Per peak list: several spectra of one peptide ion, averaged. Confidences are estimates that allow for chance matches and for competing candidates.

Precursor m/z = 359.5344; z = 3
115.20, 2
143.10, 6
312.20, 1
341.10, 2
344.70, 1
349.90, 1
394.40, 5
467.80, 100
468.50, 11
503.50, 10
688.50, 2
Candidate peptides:
- AAFVYQLHK, 99%
Calculated mass: 1075.5815 Da | Intensity explained: 88% | Bond coverage: 5 of 8 | Order not shown by the fragments: Y5-Q6, L7-K9
Peaks accounted for:
m/z 143.10: b2
m/z 341.10: b6(2+)
m/z 394.40: y6(2+)
m/z 467.80: y7(2+)
m/z 503.50: y8(2+)
m/z 688.50: y5

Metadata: Sample origin: Schizosaccharomyces pombe. Fragmented using CID. Fragments were measured at unit resolution, so match them within 0.5 m/z.